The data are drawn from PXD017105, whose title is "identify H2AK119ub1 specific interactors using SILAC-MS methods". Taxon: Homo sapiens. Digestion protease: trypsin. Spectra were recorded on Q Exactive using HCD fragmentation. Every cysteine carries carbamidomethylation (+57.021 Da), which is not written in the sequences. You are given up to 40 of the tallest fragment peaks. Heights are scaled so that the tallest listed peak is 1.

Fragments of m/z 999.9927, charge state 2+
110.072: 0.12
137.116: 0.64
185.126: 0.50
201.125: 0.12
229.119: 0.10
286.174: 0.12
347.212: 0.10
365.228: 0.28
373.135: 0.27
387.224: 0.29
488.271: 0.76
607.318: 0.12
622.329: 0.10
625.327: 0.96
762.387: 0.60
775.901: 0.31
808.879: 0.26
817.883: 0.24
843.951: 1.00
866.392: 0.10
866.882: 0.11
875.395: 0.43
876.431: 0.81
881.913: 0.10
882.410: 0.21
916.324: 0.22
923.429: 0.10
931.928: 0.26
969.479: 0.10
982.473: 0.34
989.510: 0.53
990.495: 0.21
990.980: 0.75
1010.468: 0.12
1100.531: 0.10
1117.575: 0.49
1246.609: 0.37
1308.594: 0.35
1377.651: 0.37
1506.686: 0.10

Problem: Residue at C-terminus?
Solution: It is arginine (R).

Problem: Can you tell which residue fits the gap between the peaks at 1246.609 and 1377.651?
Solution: The residue matching the gap of 131.042 is methionine (M), residue mass 131.040.

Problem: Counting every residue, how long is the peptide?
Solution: Residues: 16.

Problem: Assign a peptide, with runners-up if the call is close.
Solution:
#1 K(+8)LDQEMEQLNHHTTTR(+10) | very strong, 99%

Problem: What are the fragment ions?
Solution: 625.33 y5+; 876.43 y7+; 488.27 y4+; 990.98 precursor-H2O++; 762.39 y6+; 989.51 y8+; 185.13 y1+; 1117.58 y9+; 875.40 y14++; 1246.61 y10+; 1377.65 y11+; 982.47 a8+; 387.22 y3+; 365.23 b3+; 373.14 int DQE; 808.88 y13-H2O++; 931.93 y15++; 817.88 y13++; 882.41 b7+; 286.17 y2+; 110.07 immonium H; 1010.47 b8+; 607.32 y5-H2O+; 866.88 y14-NH3++; 923.43 y15-NH3++; 1100.53 y9-NH3+; 622.33 b5+; 866.39 y14-H2O++; 347.21 b3-H2O+; 1506.69 y12+; 229.12 int LD

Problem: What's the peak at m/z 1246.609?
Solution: The peak at m/z 1246.609 is the ion y10+, which here means the last 10 residues (EQLNHHTTTR), charge 1+.

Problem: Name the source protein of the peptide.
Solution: DNA repair protein RAD50 (RAD50, Q92878), residues 520 to 535.

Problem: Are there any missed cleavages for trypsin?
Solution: Zero missed sites.

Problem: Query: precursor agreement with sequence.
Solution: By calculation the m/z is 999.9927, which means an error of 0.0 ppm.